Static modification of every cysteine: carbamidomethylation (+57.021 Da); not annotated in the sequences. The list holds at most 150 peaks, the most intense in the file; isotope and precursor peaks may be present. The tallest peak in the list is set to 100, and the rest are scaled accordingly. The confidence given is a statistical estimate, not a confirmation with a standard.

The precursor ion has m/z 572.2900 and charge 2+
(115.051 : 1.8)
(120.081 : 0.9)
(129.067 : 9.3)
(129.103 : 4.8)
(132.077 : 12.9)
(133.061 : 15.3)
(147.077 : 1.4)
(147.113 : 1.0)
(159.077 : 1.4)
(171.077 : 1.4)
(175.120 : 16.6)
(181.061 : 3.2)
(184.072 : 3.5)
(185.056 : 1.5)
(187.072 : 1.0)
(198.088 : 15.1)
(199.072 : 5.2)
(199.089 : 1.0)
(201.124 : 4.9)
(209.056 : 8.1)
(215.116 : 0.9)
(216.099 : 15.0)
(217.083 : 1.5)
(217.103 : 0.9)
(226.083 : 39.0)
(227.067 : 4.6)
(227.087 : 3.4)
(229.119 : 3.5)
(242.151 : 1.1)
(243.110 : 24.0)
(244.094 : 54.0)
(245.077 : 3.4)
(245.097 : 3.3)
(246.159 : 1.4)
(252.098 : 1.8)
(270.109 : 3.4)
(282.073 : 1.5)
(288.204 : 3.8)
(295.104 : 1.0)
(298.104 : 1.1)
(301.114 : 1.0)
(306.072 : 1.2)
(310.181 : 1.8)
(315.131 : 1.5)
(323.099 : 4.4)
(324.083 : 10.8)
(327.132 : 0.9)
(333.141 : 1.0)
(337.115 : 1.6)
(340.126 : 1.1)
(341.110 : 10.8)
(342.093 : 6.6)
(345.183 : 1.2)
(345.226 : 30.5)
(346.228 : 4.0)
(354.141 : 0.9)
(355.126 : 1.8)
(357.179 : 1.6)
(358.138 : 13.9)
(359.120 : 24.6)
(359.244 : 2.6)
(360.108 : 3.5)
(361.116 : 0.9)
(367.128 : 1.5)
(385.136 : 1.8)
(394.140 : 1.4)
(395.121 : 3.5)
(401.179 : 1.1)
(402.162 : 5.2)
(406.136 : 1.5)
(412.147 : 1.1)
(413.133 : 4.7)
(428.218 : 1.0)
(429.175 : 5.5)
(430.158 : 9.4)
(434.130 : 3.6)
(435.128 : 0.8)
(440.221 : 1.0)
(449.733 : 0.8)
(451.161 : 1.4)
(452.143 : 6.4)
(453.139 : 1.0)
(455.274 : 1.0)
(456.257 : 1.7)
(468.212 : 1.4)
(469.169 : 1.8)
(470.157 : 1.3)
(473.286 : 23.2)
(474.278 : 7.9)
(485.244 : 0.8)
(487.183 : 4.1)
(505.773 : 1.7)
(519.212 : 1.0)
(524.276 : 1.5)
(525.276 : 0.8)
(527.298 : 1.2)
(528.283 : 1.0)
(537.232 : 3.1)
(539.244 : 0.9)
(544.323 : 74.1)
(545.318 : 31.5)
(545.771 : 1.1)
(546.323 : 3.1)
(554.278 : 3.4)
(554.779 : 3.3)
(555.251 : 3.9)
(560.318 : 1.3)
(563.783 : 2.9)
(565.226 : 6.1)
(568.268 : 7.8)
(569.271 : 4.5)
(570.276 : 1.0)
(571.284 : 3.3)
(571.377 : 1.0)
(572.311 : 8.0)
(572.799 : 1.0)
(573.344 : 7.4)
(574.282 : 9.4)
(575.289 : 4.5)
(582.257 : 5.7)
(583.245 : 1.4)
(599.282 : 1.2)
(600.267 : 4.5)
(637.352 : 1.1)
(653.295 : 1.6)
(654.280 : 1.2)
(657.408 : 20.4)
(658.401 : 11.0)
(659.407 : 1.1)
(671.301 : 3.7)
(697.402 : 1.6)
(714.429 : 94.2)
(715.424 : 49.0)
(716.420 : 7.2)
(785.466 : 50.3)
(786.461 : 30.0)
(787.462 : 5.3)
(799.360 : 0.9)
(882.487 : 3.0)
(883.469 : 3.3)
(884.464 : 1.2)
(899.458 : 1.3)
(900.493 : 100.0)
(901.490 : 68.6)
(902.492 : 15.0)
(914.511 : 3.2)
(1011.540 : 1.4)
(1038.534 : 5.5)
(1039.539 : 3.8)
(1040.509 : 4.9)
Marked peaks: 175.120 -> y1+ +R, 288.204 -> y2+ +L, 345.226 -> y3+ +G, 473.286 -> y4+ +Q, 544.323 -> y5+ +A, 657.408 -> y6+ +L, 714.429 -> y7+ +G, 785.466 -> y8+ +A, 900.493 -> y9+ +D, 244.094 -> b2+ +N[+0.9840]Q, 359.120 -> b3+ +D, 430.158 -> b4+ +A, 487.183 -> b5+ +G, 600.267 -> b6+ +L, 671.301 -> b7+ +A, 799.360 -> b8+ +Q, 455.274 -> y4-H2O+, 456.257 -> y4-NH3+, 527.298 -> y5-NH3+, 697.402 -> y7-NH3+, 882.487 -> y9-H2O+, 883.469 -> y9-NH3+, 505.773 -> y10-H2O++, 226.083 -> b2-H2O+, 227.067 -> b2-NH3+, 341.110 -> b3-H2O+, 342.093 -> b3-NH3+, 412.147 -> b4-H2O+, 413.133 -> b4-NH3+, 469.169 -> b5-H2O+, 470.157 -> b5-NH3+, 582.257 -> b6-H2O+, 653.295 -> b7-H2O+, 654.280 -> b7-NH3+, 216.099 -> a2+, 402.162 -> a4+, 563.783 -> precursor-NH3++, 129.067 -> int. AG, 159.077 -> int. DA-CO, 187.072 -> int. DA, 242.151 -> int. AGL, 315.131 -> int. QDA, 357.179 -> int. DAGL, 217.103 -> a2+ iso1, 227.087 -> b2-H2O+ iso1, 245.097 -> b2+ iso1, 346.228 -> y3+ iso1, 901.490 -> y9+ iso1, 902.492 -> y9+ iso2
Assignment: N[+0.9840]QDAGLAQGLR
ID confidence: possible
Could also be: NQ[+0.9840]DAGLAQGLR (possible)
Measured neutral mass: 1142.565 Da

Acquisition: Sample source (organism): Homo sapiens. Peptides were produced with trypsin as the protease. Spectra were acquired by HCD fragmentation.